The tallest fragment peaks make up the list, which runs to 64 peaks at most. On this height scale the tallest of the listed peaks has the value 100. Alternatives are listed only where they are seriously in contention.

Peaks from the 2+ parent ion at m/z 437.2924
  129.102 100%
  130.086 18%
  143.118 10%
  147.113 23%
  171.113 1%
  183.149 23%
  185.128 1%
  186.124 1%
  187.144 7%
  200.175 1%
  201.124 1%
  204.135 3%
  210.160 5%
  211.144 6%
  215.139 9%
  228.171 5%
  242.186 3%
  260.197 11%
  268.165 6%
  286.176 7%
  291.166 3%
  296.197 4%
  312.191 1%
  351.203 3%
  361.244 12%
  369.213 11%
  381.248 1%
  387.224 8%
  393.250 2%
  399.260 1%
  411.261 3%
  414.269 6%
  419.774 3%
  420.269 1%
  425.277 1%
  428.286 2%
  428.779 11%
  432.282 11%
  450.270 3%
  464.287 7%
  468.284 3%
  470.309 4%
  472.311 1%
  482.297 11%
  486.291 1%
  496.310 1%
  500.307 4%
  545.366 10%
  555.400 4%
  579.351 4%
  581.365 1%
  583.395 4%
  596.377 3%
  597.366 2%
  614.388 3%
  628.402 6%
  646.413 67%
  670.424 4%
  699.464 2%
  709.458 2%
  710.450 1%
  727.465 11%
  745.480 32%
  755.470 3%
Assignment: KVTLATLK
Estimated probability: 0.99
Molecular formula: C40H76N10O11 | Calculated monoisotopic mass: 872.5695 Da | Error: +0.9 ppm | Explained intensity: 76% | Backbone bonds with an ion: 7 of 7 | Protein's organism: Homo sapiens | Measured neutral mass: 872.570 Da | Order taken from the database: none
Peak identities: 129.102 = y1-H2O, 130.086 = y1-NH3, 147.113 = y1, 185.128 = int(LA), 187.144 = int(TL-CO), 200.175 = a2, 201.124 = int(VT), 210.160 = b2-H2O, 211.144 = b2-NH3, 215.139 = int(TL), 228.171 = b2, 242.186 = y2-H2O, 260.197 = y2, 268.165 = int(TLA-H2O), 286.176 = int(TLA), 312.191 = b3-NH3, 361.244 = y3, 387.224 = int(TLAT), 399.260 = int(LATL), 414.269 = y4-H2O, 425.277 = b4-NH3, 428.286 = parent-H2O 2+, 428.779 = parent-NH3 2+, 432.282 = y4, 496.310 = b5-NH3, 545.366 = y5, 596.377 = b6-H2O, 597.366 = b6-NH3, 614.388 = b6, 628.402 = y6-H2O, 646.413 = y6, 709.458 = b7-H2O, 710.450 = b7-NH3, 727.465 = b7, 745.480 = y7

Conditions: The sample was taken from Homo sapiens. The technique used to fragment the peptides was HCD.